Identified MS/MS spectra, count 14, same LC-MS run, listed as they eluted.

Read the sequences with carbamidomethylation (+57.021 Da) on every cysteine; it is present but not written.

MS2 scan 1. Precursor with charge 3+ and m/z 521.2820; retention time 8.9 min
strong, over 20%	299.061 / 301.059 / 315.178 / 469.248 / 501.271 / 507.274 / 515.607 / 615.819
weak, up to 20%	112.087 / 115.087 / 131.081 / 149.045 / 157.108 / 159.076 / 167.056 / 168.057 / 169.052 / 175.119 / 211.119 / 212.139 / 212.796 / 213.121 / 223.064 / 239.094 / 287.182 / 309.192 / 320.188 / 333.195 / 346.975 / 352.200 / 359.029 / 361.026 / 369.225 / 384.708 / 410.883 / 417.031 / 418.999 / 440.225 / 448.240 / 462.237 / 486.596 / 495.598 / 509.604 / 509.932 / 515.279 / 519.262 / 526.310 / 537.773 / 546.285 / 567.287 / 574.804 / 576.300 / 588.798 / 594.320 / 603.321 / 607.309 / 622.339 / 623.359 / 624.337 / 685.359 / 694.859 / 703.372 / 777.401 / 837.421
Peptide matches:
  SARPPREENRPPR, probability 99%
Cleavages seen: 8 of 12; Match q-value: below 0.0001
Labelled peaks:
m/z 112.087: imm R-NH3
m/z 131.081: a2+
m/z 157.108: y1-H2O+
m/z 159.076: b2+
m/z 175.119: y1+
m/z 287.182: a3+
m/z 315.178: b3+
m/z 320.188: y5++
m/z 333.195: b6++
m/z 352.200: y3-NH3+
m/z 369.225: y3+
m/z 384.708: y6++
m/z 440.225: y7-H2O++
m/z 462.237: b8++
m/z 515.279: p-H2O+++
m/z 515.607: p-NH3+++
m/z 519.262: b9++
m/z 567.287: y9-NH3++
m/z 588.798: b10-NH3++
m/z 615.819: y10-NH3++
m/z 622.339: y5-NH3+
m/z 624.337: y10++
m/z 685.359: b12-H2O++
m/z 777.401: b7-NH3+

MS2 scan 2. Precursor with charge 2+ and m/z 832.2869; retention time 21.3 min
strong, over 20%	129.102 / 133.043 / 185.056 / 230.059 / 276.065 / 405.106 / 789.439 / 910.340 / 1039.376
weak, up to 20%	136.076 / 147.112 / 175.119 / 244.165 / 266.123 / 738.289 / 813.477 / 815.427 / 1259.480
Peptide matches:
  CDEGYEGDSCSCPK, probability 99%
Cleavages seen: 7 of 13; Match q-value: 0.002
Labelled peaks:
m/z 129.102: y1-H2O+
m/z 133.043: a1+
m/z 136.076: imm Y
m/z 147.112: y1+
m/z 244.165: y2+
m/z 276.065: b2+
m/z 405.106: b3+
m/z 738.289: y6+
m/z 910.340: y8+
m/z 1039.376: y9+

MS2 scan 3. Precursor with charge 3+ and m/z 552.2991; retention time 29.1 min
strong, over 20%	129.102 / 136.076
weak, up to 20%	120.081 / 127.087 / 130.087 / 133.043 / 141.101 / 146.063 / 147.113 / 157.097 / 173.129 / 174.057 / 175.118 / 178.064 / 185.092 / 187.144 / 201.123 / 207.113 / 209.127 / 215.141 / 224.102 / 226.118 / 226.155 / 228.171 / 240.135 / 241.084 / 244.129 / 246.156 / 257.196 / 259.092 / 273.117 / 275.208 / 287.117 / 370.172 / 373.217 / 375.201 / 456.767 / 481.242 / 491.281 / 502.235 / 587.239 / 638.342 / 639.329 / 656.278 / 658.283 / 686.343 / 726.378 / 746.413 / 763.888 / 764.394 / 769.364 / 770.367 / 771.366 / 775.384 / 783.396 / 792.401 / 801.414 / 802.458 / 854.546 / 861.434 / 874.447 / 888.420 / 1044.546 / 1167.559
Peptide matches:
  KPSANLDKYFTDKK, probability 99%
Cleavages seen: 8 of 13; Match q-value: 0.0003
Labelled peaks:
m/z 120.081: imm F
m/z 129.102: y1-H2O+
m/z 130.087: y1-NH3+
m/z 136.076: imm Y
m/z 147.113: y1+
m/z 157.097: b3++
m/z 209.127: b2-NH3+
m/z 226.155: b2+
m/z 257.196: y2-H2O+
m/z 273.117: int SAN
m/z 275.208: y2+
m/z 370.172: int PSAN
m/z 481.242: b5-NH3+
m/z 491.281: y4+
m/z 726.378: b7+
m/z 763.888: y13++
m/z 764.394: y13++ M+1
m/z 783.396: y6-H2O+
m/z 801.414: y6+

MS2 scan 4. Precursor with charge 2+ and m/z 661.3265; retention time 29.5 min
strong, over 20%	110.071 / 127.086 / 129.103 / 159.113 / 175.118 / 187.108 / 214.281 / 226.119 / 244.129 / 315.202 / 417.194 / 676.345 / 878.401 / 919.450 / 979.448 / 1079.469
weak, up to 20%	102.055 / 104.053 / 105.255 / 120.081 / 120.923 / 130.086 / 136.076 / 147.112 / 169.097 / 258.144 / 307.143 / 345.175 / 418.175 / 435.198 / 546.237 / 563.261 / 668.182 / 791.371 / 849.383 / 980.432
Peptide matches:
  VSGVTSDIQQCK, probability 99%
Cleavages seen: 10 of 11; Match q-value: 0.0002
Labelled peaks:
m/z 129.103: y1-H2O+
m/z 130.086: y1-NH3+
m/z 147.112: y1+
m/z 159.113: a2+
m/z 169.097: b2-H2O+
m/z 187.108: b2+
m/z 226.119: b3-H2O+
m/z 244.129: b3+
m/z 258.144: int GVT
m/z 307.143: y2+
m/z 345.175: int SGVT
m/z 417.194: y3-H2O+
m/z 418.175: y3-NH3+
m/z 435.198: y3+
m/z 546.237: y4-NH3+
m/z 563.261: y4+
m/z 676.345: y5+
m/z 791.371: y6+
m/z 878.401: y7+
m/z 979.448: y8+

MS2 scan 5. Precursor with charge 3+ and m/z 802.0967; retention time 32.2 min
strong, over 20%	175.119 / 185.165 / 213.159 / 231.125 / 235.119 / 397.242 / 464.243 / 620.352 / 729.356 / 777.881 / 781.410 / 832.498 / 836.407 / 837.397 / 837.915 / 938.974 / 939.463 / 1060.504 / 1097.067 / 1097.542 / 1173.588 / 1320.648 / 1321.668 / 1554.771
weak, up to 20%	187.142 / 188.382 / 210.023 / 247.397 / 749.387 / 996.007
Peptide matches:
  LVTTIGKHPHFISHSVADTSTR, probability 99%
Cleavages seen: 11 of 21; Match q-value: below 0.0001
Labelled peaks:
m/z 175.119: y1+
m/z 185.165: a2+
m/z 213.159: b2+
m/z 235.119: int HP
m/z 397.242: b4-H2O+
m/z 464.243: y4+
m/z 729.356: y13++
m/z 749.387: y7+
m/z 777.881: y14++
m/z 832.498: b8-H2O+
m/z 836.407: y8+
m/z 837.397: y15-H2O++
m/z 837.915: y15-NH3++
m/z 938.974: y17++
m/z 1060.504: y10+
m/z 1173.588: y11+
m/z 1320.648: y12+
m/z 1554.771: y14+

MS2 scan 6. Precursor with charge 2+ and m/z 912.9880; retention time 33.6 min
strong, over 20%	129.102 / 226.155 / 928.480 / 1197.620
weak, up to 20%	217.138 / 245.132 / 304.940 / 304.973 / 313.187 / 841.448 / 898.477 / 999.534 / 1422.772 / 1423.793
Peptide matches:
  MLASPKPTASPASPSGVAR, probability 90%
Cleavages seen: 6 of 18; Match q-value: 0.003
Labelled peaks:
m/z 217.138: a2+
m/z 226.155: int PK
m/z 245.132: b2+
m/z 313.187: int SPK
m/z 841.448: y9+
m/z 928.480: y10+
m/z 999.534: y11+
m/z 1197.620: y13+
m/z 1422.772: y15+

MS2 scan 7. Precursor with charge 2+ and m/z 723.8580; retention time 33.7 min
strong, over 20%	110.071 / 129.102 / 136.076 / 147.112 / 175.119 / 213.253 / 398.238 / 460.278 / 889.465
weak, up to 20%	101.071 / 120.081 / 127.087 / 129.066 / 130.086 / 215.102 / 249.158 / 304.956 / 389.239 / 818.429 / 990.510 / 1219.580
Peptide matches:
  GAVDNTATQEALEK, probability 99%
Cleavages seen: 8 of 13; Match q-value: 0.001
Labelled peaks:
m/z 101.071: a2+
m/z 129.066: b2+
m/z 129.102: y1-H2O+
m/z 130.086: y1-NH3+
m/z 147.112: y1+
m/z 389.239: y3+
m/z 460.278: y4+
m/z 818.429: y7+
m/z 889.465: y8+
m/z 990.510: y9+
m/z 1219.580: y11+

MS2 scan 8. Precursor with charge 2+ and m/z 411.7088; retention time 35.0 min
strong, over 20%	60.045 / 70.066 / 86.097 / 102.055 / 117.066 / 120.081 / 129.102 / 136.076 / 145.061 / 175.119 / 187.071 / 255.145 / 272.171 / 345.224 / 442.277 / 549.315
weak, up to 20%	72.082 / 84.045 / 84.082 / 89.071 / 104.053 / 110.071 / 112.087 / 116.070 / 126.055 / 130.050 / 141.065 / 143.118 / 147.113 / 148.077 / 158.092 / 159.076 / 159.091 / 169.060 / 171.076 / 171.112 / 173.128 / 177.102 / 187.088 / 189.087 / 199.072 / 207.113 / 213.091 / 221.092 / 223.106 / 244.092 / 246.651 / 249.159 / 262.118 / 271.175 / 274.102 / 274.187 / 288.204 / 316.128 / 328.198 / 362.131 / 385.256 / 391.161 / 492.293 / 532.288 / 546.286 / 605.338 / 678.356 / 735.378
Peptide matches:
  SGEGFGIR, probability 99%
Cleavages seen: 7 of 7; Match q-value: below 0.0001
Labelled peaks:
m/z 60.045: a1+
m/z 84.045: imm E-H2O
m/z 86.097: imm L/I
m/z 102.055: imm E
m/z 112.087: imm R-NH3
m/z 117.066: a2+
m/z 120.081: imm F
m/z 143.118: int GI-CO
m/z 145.061: b2+
m/z 158.092: y1-NH3+
m/z 159.076: int GE-CO
m/z 169.060: int GE-H2O
m/z 171.112: int GI
m/z 175.119: y1+
m/z 187.071: int GE
m/z 244.092: int GEG
m/z 246.651: y4++
m/z 262.118: int GFG
m/z 271.175: y2-NH3+
m/z 274.102: b3+
m/z 288.204: y2+
m/z 328.198: y3-NH3+
m/z 345.224: y3+
m/z 391.161: int GEGF
m/z 492.293: y4+
m/z 532.288: y5-NH3+
m/z 549.315: y5+
m/z 678.356: y6+
m/z 735.378: y7+

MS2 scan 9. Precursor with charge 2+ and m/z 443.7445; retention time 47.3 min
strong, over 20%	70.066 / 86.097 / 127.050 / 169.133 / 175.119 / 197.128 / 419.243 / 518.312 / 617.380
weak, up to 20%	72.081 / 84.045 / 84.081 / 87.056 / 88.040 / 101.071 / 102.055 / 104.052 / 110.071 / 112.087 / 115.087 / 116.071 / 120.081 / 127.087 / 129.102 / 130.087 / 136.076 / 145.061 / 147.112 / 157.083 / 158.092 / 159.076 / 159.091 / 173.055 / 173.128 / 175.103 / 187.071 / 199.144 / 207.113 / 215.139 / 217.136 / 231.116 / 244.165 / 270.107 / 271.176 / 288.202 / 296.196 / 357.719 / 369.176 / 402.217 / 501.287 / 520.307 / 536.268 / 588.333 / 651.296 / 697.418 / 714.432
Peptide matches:
  GDPVVMLR, probability 99%
Cleavages seen: 6 of 7; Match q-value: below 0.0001
Labelled peaks:
m/z 70.066: imm P
m/z 72.081: imm V
m/z 86.097: imm L/I
m/z 88.040: imm D
m/z 104.052: imm M
m/z 112.087: imm R-NH3
m/z 145.061: a2+
m/z 158.092: y1-NH3+
m/z 169.133: int PV-CO
m/z 173.055: b2+
m/z 175.119: y1+
m/z 197.128: int PV
m/z 199.144: int VV
m/z 231.116: int VM
m/z 270.107: b3+
m/z 271.176: y2-NH3+
m/z 288.202: y2+
m/z 296.196: int PVV
m/z 357.719: y6++
m/z 369.176: b4+
m/z 402.217: y3-NH3+
m/z 419.243: y3+
m/z 501.287: y4-NH3+
m/z 518.312: y4+
m/z 617.380: y5+
m/z 714.432: y6+

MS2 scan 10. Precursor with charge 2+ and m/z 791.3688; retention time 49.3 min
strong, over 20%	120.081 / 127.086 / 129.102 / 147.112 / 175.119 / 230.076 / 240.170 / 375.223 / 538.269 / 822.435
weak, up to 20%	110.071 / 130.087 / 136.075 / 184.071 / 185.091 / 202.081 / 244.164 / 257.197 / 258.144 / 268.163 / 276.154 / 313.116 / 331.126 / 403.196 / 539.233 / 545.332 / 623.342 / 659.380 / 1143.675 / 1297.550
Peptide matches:
  NDTTDNVYNAVVEK, probability 90%
Cleavages seen: 8 of 13; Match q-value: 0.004
Labelled peaks:
m/z 129.102: y1-H2O+
m/z 130.087: y1-NH3+
m/z 136.075: imm Y
m/z 147.112: y1+
m/z 202.081: a2+
m/z 230.076: b2+
m/z 258.144: y2-H2O+
m/z 276.154: y2+
m/z 313.116: b3-H2O+
m/z 331.126: b3+
m/z 375.223: y3+
m/z 545.332: y5+
m/z 659.380: y6+
m/z 822.435: y7+

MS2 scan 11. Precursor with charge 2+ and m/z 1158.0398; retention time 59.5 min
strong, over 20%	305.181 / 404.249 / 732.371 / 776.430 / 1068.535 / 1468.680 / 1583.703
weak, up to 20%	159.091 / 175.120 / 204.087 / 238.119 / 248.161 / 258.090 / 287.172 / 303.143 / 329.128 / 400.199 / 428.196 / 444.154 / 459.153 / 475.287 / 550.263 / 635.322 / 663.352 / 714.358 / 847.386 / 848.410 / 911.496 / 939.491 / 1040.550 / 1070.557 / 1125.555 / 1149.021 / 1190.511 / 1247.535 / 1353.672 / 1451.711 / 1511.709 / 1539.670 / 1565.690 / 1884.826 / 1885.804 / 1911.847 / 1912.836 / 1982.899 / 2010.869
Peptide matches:
  YRTELLYEGPMDDPCAVGTK, probability 99%
Cleavages seen: 13 of 19; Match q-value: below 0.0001
Labelled peaks:
m/z 248.161: y2+
m/z 258.090: int PC
m/z 287.172: y3-H2O+
m/z 303.143: b2-NH3+
m/z 305.181: y3+
m/z 329.128: int PCA
m/z 404.249: y4+
m/z 428.196: int PCAV
m/z 444.154: int DPCA
m/z 459.153: int PMDD
m/z 475.287: y5+
m/z 550.263: b4+
m/z 635.322: y6+
m/z 663.352: b5+
m/z 714.358: y7-H2O+
m/z 732.371: y7+
m/z 776.430: b6+
m/z 847.386: y8+
m/z 911.496: a7+
m/z 939.491: b7+
m/z 1068.535: b8+
m/z 1125.555: b9+
m/z 1149.021: p-H2O++
m/z 1190.511: y11+
m/z 1247.535: y12+
m/z 1468.680: b12+
m/z 1565.690: b13-H2O+
m/z 1583.703: b13+
m/z 1911.847: b16+
m/z 1912.836: b16+ M+1
m/z 1982.899: a17+
m/z 2010.869: b17+

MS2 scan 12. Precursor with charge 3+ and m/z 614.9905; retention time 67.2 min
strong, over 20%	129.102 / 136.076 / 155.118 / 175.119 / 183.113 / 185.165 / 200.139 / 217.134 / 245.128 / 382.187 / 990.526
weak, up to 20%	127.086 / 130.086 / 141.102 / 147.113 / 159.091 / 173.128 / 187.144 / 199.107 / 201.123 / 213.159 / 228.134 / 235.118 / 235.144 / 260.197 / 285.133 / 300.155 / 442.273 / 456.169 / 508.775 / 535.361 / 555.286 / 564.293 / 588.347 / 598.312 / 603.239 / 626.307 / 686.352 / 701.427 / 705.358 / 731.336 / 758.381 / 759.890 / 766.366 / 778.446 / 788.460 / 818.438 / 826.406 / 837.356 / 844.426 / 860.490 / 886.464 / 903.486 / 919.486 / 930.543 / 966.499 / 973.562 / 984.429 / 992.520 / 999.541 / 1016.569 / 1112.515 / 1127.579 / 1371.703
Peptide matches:
  NLPFPFHPDQDFKIK, probability 99%
Cleavages seen: 9 of 14; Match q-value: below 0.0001
Labelled peaks:
m/z 129.102: y1-H2O+
m/z 130.086: y1-NH3+
m/z 147.113: y1+
m/z 200.139: a2+
m/z 228.134: b2+
m/z 260.197: y2+
m/z 382.187: int PFH
m/z 456.169: int PDQD
m/z 535.361: y4+
m/z 555.286: y9-H2O++
m/z 564.293: y9++
m/z 603.239: int PDQDF
m/z 626.307: int PFPFH
m/z 686.352: y11++
m/z 731.336: int PDQDFK
m/z 759.890: y12++
m/z 778.446: y6+
m/z 990.526: y8+
m/z 1127.579: y9+
m/z 1371.703: y11+

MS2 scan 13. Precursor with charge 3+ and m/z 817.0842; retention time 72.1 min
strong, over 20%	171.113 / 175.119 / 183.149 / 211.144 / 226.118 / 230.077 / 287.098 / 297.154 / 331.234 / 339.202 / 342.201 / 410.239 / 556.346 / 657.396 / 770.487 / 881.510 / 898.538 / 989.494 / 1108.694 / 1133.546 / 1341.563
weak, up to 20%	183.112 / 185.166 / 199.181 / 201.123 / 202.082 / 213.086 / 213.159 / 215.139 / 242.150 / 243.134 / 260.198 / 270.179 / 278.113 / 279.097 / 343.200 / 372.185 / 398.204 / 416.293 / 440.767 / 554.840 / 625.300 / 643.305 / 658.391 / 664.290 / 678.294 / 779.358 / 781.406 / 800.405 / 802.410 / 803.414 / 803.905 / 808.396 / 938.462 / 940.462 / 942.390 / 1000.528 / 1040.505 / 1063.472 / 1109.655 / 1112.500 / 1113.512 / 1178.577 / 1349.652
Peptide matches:
  NDGLKDGSFEYDPIQLTPQAIK, probability 99%
Cleavages seen: 11 of 21; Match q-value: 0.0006
Labelled peaks:
m/z 171.113: int GL
m/z 183.149: int PI-CO
m/z 202.082: a2+
m/z 211.144: int PI
m/z 213.086: int DP
m/z 215.139: int LT
m/z 226.118: int PQ
m/z 230.077: b2+
m/z 242.150: int IQ
m/z 260.198: y2+
m/z 279.097: int YD
m/z 287.098: b3+
m/z 297.154: int PQA
m/z 331.234: y3+
m/z 339.202: int PIQ
m/z 343.200: int QLT
m/z 398.204: int TPQA
m/z 410.239: int PQAI
m/z 440.767: y8-H2O++
m/z 554.840: y10++
m/z 556.346: y5+
m/z 625.300: b6-H2O+
m/z 643.305: b6+
m/z 657.396: y6+
m/z 770.487: y7+
m/z 881.510: y8-NH3+
m/z 898.538: y8+
m/z 1063.472: b10+
m/z 1341.563: b12+

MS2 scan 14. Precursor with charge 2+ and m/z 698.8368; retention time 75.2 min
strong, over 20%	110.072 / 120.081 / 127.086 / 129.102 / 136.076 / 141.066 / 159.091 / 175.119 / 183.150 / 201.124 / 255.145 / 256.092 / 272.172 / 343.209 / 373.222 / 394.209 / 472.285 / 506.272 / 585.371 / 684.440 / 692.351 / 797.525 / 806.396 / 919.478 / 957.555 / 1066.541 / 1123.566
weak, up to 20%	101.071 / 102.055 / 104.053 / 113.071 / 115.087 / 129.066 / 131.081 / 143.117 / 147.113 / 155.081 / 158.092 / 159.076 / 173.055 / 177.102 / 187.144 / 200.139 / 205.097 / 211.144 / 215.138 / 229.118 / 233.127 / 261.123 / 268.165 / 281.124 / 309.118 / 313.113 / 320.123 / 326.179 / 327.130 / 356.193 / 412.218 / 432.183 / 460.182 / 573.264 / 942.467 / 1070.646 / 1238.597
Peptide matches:
  GTDGFLNWYAPR, probability 99%
Cleavages seen: 10 of 11; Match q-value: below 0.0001
Labelled peaks:
m/z 120.081: imm F
m/z 131.081: a2+
m/z 136.076: imm Y
m/z 141.066: b2-H2O+
m/z 158.092: y1-NH3+
m/z 159.076: b2+
m/z 159.091: imm W
m/z 173.055: int DG
m/z 175.119: y1+
m/z 177.102: int GF-CO
m/z 205.097: int GF
m/z 255.145: y2-NH3+
m/z 256.092: b3-H2O+
m/z 272.172: y2+
m/z 313.113: b4-H2O+
m/z 320.123: int DGF
m/z 326.179: y3-NH3+
m/z 343.209: y3+
m/z 460.182: b5-H2O+
m/z 506.272: y4+
m/z 573.264: b6-H2O+
m/z 692.351: y5+
m/z 806.396: y6+
m/z 919.478: y7+
m/z 1066.541: y8+
m/z 1123.566: y9+
m/z 1238.597: y10+

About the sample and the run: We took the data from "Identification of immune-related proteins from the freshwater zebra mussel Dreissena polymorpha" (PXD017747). Species sampled: Dreissena polymorpha. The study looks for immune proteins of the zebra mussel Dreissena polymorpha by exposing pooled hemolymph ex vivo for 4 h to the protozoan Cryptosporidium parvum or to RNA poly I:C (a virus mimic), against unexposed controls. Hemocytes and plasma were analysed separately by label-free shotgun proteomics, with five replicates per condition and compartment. Enzyme used for proteolysis: trypsin. The mass spectrometer was Q Exactive HF.